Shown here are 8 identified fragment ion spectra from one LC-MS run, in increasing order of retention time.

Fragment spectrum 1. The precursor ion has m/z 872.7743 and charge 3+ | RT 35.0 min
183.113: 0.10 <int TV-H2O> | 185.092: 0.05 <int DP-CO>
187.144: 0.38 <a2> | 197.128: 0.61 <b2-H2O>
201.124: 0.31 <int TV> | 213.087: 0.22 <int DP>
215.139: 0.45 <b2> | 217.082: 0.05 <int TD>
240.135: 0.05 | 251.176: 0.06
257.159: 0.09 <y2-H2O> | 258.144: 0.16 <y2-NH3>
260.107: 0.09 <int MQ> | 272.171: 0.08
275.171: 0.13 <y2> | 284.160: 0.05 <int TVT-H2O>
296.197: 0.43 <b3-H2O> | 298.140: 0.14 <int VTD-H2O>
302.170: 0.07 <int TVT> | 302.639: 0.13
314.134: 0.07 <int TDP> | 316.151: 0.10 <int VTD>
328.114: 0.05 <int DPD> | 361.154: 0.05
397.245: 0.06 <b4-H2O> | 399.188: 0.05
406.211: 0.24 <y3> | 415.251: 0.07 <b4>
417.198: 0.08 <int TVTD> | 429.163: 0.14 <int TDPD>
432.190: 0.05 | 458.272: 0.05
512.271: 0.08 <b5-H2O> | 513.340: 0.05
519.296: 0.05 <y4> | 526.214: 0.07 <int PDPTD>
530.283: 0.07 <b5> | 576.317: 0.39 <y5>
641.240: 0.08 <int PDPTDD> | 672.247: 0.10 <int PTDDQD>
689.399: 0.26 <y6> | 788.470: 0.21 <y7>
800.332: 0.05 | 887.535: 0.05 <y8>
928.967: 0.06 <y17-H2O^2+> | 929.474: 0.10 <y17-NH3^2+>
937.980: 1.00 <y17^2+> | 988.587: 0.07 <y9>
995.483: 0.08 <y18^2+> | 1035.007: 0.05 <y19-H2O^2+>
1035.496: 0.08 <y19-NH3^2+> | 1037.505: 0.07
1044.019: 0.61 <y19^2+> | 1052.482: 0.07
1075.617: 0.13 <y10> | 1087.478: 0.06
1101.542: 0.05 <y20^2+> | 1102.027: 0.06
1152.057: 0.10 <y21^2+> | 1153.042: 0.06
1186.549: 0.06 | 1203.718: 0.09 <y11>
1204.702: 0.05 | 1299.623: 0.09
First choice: ITVTDPDPTDDQDKSTVVIGLMQK
Estimated probability: 99%
Modified residues: none
Calculated monoisotopic mass: 2615.3000 Da
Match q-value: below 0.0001
Taxon: Echinococcus multilocularis

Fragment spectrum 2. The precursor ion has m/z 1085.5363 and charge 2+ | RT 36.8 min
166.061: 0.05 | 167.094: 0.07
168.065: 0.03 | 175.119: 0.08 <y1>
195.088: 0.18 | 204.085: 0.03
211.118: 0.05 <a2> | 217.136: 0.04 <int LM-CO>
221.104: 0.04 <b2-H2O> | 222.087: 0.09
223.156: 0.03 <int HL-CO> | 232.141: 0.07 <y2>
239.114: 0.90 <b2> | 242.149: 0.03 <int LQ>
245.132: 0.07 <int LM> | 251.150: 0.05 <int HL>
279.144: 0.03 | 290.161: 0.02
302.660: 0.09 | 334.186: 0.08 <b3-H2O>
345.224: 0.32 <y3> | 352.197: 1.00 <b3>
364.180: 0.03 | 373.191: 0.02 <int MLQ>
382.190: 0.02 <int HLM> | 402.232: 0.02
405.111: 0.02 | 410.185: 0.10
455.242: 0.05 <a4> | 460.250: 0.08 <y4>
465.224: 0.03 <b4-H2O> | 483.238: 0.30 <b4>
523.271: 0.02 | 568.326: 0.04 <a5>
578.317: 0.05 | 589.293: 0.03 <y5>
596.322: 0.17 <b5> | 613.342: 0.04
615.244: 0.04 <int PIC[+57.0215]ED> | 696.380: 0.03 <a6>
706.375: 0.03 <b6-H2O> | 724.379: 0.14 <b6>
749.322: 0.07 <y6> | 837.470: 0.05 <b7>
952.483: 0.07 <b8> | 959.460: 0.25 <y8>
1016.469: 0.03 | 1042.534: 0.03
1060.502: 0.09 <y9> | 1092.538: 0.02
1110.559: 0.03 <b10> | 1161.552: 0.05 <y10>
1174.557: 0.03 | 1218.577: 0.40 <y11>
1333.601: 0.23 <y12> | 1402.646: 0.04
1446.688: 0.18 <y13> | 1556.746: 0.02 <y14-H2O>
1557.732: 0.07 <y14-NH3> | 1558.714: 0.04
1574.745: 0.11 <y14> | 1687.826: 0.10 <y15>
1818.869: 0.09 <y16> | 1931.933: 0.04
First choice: THLMLQLDGTTPIC[+57.0215]EDIGR
Estimated probability: 99%
Modified residues: carbamidomethylation on C14
Calculated monoisotopic mass: 2169.0558 Da
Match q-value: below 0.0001
Taxon: Echinococcus multilocularis

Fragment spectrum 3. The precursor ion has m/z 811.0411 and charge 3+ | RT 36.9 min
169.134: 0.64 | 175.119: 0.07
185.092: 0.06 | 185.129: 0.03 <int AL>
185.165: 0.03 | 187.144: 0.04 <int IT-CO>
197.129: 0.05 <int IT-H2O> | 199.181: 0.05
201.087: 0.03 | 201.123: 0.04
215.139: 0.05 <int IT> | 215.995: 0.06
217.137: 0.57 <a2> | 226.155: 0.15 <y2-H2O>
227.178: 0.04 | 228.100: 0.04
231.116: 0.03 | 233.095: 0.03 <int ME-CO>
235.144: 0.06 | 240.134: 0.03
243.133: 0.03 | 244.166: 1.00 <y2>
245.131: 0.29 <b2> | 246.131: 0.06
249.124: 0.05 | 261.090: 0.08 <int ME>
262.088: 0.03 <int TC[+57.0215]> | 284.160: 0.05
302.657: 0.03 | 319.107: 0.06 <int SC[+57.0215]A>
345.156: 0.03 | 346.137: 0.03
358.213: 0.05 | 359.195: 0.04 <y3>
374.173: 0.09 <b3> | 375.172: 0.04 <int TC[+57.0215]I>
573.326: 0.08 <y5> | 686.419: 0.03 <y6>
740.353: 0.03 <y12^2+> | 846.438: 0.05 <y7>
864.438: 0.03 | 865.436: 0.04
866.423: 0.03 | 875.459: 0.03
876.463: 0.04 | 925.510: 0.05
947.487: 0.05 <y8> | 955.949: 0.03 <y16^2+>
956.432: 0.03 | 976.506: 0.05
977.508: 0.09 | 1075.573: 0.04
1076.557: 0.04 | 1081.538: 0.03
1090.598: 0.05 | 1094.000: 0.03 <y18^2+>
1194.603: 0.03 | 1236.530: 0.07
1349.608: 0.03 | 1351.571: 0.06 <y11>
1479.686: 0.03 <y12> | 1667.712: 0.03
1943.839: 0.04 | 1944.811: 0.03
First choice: LMEFSC[+57.0215]ALKDC[+57.0215]ETC[+57.0215]ITLDPK
Estimated probability: 99%
Modified residues: carbamidomethylation on C6, carbamidomethylation on C11 and carbamidomethylation on C14
Calculated monoisotopic mass: 2430.0939 Da
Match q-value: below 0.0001
Taxon: Echinococcus multilocularis

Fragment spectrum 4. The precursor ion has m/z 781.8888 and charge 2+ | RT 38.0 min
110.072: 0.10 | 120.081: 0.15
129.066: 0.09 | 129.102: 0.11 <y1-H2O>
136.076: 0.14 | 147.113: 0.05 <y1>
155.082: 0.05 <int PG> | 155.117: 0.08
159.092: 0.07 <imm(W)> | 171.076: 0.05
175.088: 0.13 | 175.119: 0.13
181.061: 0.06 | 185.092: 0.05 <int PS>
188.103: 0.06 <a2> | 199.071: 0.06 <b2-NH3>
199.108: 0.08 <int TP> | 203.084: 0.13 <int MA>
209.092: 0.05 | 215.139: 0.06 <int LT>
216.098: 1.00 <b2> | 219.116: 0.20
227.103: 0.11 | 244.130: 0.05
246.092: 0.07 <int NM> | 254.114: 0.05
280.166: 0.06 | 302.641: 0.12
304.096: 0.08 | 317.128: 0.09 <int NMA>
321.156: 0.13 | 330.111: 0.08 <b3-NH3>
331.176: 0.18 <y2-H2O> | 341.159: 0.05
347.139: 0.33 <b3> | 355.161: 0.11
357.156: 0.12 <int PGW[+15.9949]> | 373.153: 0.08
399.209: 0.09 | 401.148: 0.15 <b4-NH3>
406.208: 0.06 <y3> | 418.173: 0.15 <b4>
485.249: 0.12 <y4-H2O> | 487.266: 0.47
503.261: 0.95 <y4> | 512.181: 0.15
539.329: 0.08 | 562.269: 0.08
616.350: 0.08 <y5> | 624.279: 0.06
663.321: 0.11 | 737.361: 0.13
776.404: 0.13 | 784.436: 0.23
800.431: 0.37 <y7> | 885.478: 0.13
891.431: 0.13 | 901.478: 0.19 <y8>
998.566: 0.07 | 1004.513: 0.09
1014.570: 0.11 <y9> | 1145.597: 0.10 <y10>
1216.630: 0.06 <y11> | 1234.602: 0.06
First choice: TNMAMLTPSLPGW[+15.9949]K
Estimated probability: 85%
Alternative assignments: TNMAMLTPSLP[+15.9949]GWK (prob. 5%)
The peaks do not settle the modification site.
Modified residues: oxidation on W13
Calculated monoisotopic mass: 1561.7633 Da

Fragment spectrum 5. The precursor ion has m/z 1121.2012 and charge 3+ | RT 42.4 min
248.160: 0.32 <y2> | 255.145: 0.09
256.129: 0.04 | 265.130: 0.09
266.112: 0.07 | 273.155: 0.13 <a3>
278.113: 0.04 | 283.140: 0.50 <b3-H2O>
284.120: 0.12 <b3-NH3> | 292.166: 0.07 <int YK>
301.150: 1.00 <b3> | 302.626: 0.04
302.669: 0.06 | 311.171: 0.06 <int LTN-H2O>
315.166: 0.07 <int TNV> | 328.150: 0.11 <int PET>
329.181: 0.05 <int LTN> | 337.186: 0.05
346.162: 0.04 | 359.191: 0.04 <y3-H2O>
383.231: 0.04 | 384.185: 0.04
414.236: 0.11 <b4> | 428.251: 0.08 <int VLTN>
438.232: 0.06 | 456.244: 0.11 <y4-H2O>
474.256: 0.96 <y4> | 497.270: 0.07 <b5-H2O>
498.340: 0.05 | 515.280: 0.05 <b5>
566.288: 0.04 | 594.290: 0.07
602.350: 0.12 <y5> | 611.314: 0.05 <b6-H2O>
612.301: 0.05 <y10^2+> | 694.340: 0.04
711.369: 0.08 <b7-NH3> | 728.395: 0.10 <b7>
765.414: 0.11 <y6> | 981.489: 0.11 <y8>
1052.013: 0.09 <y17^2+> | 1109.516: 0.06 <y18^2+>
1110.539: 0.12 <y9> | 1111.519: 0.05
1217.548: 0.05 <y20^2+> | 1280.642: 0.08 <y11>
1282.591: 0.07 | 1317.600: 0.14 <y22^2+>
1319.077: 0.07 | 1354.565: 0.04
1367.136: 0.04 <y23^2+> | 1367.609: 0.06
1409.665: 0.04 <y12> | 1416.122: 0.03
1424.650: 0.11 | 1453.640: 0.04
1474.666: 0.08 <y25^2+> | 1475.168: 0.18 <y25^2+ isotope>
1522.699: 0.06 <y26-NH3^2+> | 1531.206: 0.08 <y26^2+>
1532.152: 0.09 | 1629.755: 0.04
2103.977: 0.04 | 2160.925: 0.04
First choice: NSVLTNVAETDDGRFFWEGLESEYKPETK
Estimated probability: 99%
Modified residues: none
Calculated monoisotopic mass: 3360.5786 Da
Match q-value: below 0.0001

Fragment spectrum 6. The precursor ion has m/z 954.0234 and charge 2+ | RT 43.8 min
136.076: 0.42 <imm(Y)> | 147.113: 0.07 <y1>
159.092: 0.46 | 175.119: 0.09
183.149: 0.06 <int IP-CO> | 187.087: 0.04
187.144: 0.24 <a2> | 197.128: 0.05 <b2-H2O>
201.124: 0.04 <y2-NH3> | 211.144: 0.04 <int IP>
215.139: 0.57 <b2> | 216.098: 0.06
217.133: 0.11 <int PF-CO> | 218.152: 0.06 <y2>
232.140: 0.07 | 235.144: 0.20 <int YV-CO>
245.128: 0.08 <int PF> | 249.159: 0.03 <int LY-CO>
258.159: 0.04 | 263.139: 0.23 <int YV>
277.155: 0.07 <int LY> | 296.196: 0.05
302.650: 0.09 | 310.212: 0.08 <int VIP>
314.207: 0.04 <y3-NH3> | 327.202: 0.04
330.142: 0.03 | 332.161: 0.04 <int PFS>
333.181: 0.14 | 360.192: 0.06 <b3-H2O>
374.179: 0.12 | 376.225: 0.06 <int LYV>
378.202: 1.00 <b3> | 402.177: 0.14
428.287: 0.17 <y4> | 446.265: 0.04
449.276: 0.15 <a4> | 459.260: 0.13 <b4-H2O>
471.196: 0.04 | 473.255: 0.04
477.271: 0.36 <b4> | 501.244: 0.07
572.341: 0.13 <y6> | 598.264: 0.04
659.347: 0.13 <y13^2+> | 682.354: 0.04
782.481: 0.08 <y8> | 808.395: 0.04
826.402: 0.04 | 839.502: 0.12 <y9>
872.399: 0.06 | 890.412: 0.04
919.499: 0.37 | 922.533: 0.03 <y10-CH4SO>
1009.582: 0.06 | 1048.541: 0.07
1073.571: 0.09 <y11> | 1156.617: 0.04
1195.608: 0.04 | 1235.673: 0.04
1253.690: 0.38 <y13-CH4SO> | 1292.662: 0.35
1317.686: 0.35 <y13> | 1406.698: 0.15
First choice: TLYVIPFSM[+15.9949]GPIGSPLAK
Estimated probability: 99%
Modified residues: oxidation on M9
Calculated monoisotopic mass: 1906.0274 Da
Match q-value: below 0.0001

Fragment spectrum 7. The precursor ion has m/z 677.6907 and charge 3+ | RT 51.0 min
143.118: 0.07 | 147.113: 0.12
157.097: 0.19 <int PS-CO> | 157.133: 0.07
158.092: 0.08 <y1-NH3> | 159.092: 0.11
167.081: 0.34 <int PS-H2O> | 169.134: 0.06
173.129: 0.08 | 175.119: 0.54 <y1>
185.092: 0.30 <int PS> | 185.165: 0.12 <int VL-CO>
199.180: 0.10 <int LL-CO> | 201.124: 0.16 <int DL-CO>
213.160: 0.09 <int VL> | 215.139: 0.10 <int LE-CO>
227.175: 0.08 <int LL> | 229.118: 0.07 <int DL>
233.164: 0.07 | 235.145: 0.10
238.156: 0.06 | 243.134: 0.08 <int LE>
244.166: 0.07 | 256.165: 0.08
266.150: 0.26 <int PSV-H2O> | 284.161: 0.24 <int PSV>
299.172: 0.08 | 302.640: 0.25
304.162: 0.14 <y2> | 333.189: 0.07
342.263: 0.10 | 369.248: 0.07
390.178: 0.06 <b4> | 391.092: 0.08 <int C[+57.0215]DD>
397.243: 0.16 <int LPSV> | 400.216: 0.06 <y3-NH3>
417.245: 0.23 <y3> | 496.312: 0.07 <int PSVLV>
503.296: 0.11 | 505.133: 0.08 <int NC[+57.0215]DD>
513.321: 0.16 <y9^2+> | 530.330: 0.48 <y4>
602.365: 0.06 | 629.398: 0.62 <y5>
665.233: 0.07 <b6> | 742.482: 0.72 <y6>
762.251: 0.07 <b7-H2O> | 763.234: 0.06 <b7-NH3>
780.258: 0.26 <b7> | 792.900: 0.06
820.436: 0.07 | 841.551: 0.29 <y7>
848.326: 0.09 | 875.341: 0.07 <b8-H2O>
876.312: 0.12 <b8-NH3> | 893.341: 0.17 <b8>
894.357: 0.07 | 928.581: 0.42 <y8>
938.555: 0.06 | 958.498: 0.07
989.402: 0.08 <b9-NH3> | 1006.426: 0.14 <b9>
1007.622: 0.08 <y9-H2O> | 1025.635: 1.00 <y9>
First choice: FGANC[+57.0215]DDLLPSVLVLLER
Estimated probability: 99%
Modified residues: carbamidomethylation on C5
Calculated monoisotopic mass: 2030.0507 Da
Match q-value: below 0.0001
Taxon: Echinococcus multilocularis

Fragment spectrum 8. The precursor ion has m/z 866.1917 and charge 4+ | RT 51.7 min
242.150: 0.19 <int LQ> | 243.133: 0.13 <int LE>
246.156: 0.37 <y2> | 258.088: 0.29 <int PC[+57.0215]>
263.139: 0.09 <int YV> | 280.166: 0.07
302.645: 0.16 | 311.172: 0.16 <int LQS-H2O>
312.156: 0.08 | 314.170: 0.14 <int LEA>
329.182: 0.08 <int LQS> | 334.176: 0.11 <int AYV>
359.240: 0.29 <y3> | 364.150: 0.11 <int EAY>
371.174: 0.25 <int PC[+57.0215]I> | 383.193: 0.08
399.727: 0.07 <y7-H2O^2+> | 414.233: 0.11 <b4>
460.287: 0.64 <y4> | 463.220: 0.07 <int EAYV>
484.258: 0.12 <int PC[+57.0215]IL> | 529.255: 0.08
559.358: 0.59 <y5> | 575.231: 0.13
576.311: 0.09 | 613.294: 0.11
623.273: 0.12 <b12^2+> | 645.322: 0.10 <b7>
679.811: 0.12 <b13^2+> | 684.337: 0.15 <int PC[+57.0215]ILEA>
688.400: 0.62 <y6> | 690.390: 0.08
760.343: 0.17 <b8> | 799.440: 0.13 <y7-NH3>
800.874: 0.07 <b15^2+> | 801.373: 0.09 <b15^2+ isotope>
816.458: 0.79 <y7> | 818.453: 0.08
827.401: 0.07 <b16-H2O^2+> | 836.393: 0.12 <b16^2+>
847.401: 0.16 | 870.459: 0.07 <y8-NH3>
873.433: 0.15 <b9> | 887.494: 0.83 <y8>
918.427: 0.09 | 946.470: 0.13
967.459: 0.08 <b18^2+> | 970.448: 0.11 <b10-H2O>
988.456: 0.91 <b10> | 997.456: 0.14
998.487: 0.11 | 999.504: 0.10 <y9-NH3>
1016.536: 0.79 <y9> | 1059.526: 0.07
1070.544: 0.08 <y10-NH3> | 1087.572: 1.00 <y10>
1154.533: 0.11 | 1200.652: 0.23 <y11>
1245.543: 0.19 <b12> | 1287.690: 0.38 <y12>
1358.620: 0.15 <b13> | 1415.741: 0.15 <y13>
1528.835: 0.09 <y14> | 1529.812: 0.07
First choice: GKVESGSDLDPC[+57.0215]ILEAYVLQSLAEAQEVTIAR
Estimated probability: 99%
Modified residues: carbamidomethylation on C12
Calculated monoisotopic mass: 3460.7396 Da
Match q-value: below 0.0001
Taxon: Echinococcus multilocularis

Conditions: Sampled organism(s): Echinococcus multilocularis. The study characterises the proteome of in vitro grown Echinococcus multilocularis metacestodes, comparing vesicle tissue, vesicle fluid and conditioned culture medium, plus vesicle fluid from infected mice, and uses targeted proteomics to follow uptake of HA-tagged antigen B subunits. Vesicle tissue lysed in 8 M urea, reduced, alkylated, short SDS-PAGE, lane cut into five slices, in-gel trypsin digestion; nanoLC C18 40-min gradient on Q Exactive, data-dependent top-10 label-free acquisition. Conditions of this sample: material: metacestode vesicle tissue; method: nanoLC C18, Q Exactive, data-dependent label-free. The protein sample was treated with trypsin for digestion. Fragmentation was done with HCD.